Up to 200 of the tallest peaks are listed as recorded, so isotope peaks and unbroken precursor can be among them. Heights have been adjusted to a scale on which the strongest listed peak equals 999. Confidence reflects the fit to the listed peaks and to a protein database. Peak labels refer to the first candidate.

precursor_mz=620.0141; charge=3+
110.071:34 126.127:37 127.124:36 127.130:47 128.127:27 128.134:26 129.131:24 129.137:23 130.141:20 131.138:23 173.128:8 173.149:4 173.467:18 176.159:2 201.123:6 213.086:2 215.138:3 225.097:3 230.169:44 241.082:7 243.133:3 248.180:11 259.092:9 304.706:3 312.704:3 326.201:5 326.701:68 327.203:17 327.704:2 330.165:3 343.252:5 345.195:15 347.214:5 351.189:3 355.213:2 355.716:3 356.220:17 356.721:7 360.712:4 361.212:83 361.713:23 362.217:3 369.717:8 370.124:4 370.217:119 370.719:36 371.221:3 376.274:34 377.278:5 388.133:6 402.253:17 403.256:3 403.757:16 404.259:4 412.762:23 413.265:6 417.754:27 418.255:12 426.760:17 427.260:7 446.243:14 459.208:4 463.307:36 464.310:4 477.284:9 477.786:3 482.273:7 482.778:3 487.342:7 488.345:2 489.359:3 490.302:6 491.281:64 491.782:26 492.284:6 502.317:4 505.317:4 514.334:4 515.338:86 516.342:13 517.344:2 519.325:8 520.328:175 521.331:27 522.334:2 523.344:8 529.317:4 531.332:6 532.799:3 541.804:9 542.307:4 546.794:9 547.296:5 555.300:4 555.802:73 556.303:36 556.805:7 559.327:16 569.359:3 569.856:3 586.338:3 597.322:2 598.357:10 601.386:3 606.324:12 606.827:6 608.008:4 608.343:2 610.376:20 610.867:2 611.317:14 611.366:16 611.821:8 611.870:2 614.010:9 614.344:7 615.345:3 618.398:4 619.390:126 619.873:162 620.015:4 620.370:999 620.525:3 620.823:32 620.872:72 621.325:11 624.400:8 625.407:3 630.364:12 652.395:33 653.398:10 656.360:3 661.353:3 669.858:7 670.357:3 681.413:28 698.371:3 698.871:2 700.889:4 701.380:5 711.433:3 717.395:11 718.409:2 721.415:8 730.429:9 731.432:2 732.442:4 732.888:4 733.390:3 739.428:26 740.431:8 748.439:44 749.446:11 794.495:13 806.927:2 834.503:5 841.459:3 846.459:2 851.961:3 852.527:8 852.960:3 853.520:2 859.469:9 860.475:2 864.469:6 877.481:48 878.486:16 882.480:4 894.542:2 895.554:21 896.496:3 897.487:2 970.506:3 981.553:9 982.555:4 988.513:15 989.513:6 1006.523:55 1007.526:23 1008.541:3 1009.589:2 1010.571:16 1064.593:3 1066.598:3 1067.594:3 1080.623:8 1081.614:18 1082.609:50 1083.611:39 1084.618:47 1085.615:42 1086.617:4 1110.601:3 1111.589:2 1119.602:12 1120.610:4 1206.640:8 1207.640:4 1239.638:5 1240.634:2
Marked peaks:
376.274 → y1 +K[TMT6plex]
463.307 → y2 +S
520.328 → y3 +G
748.439 → y5 +EV
877.481 → y6 +E
1006.523 → y7 +E
1119.602 → y8 +I
1206.640 → y9 +S
402.253 → b2 +[TMT6plex]-TA
515.338 → b3 +I
652.395 → b4 +H
326.701 → b4++
739.428 → b5 +S
370.217 → b5++
426.760 → b6++ +I
981.553 → b7 +E
491.281 → b7++
1110.601 → b8 +E
555.802 → b8++
1239.638 → b9 +E
669.858 → b10++ +V
698.371 → b11++ +G
502.317 → y3-H2O
601.386 → y4-H2O
730.429 → y5-H2O
859.469 → y6-H2O
988.513 → y7-H2O
721.415 → b5-H2O
361.212 → b5-H2O++
834.503 → b6-H2O
417.754 → b6-H2O++
482.273 → b7-H2O++
546.794 → b8-H2O++
611.317 → b9-H2O++
487.342 → a3
624.400 → a4
711.433 → a5
614.010 → parent-H2O+++
620.015 → parent+++
173.128 → SI-CO internal
201.123 → SI internal
215.138 → IE-CO internal
225.097 → HS internal
241.082 → EE-H2O internal
243.133 → IE internal
259.092 → EE internal
330.165 → SIE internal
370.124 → EEE-H2O internal
388.133 → EEE internal
459.208 → SIEE internal
110.071 → imm. H
230.169 → whole tag
126.127 → reporter ion
127.124 → reporter ion
127.130 → reporter ion
128.127 → reporter ion
128.134 → reporter ion
129.131 → reporter ion
129.137 → reporter ion
130.141 → reporter ion
131.138 → reporter ion
327.203 → b4++ iso1
327.704 → b4++ iso2
361.713 → b5-H2O++ iso1
362.217 → b5-H2O++ iso2
370.719 → b5++ iso1
371.221 → b5++ iso2
377.278 → y1 iso1
403.256 → b2 iso1
418.255 → b6-H2O++ iso1
427.260 → b6++ iso1
464.310 → y2 iso1
482.778 → b7-H2O++ iso1
488.345 → a3 iso1
491.782 → b7++ iso1
492.284 → b7++ iso2
516.342 → b3 iso1
517.344 → b3 iso2
521.331 → y3 iso1
522.334 → y3 iso2
547.296 → b8-H2O++ iso1
556.303 → b8++ iso1
556.805 → b8++ iso2
611.821 → b9-H2O++ iso1
614.344 → parent-H2O+++ iso1
625.407 → a4 iso1
653.398 → b4 iso1
670.357 → b10++ iso1
698.871 → b11++ iso1
731.432 → y5-H2O iso1
740.431 → b5 iso1
749.446 → y5 iso1
860.475 → y6-H2O iso1
878.486 → y6 iso1
982.555 → b7 iso1
989.513 → y7-H2O iso1
1007.526 → y7 iso1
1120.610 → y8 iso1
1207.640 → y9 iso1
1240.634 → b9 iso1
Assignment: [TMT6plex]-TAIHSIEEEVGSK[TMT6plex]
Conf.: near certain
Lower-ranked matches: none in contention
Intensity explained: 47% | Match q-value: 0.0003 | From protein: Probable beta-glucosidase btgE (CTHT_0059730, G0SEU4) | Location: 509-521 | Organism: Chaetomium thermophilum | Measured neutral mass: 1857.020 Da
Likely co-fragmented peptide: [TMT6plex]-DTIASFK[TMT6plex] [z=2] - b2 446.243, y2 523.344, b3 559.327, y3 610.376, b4 630.364, y4 681.413, b5 717.395, y5 794.495, b6 864.469

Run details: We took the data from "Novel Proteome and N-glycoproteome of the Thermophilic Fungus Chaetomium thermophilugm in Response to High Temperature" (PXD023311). The sample under study is from Thermochaetoides thermophila. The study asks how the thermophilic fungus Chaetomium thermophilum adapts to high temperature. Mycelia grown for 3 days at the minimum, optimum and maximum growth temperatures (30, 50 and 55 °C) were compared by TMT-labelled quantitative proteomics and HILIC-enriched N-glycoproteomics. Sample conditions: strain: CGMCC 3.17990; material: mycelium; medium: CCM medium; time: 3 days growth; temperature: 30, 50 and 55 °C mixed in one TMT set; fraction: 8. Digestion was done with trypsin. The fragmentation method was HCD, and the measurements were made on Q Exactive Plus.